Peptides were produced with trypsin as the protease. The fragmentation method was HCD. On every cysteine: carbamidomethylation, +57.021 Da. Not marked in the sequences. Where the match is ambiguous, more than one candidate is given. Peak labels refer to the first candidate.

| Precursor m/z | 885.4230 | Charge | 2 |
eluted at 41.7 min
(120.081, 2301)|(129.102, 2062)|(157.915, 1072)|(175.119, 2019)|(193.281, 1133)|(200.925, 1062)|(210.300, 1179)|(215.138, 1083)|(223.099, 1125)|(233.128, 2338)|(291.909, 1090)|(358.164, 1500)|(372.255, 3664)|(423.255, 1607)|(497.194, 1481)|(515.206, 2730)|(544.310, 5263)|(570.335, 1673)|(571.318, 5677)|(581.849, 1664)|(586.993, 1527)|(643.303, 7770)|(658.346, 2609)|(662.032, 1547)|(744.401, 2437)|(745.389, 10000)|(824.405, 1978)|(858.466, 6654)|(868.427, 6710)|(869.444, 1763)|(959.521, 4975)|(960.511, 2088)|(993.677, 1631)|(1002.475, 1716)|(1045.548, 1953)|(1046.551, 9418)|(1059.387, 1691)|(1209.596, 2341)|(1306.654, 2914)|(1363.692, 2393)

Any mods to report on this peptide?
Modified: yes (deamidation on Q14).

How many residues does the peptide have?
Peptide length = 17 residues.

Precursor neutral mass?
Computed: 1768.831 Da. Method: (m/z − 1.00728) × 2.

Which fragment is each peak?
y1 +R = 175.119, y5 = 571.318, y6 +S = 658.346, y7 +S = 745.389, y8 +L = 858.466, y9 +T = 959.521, y10 +S = 1046.551, y11 +Y = 1209.596, y12 +P = 1306.654, y13 +G = 1363.692, TL internal = 215.138, imm F = 120.081

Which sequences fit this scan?
FDGSGPYSTLSSPQ[Deamidated]LGR, 0.99

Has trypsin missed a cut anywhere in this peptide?
Zero.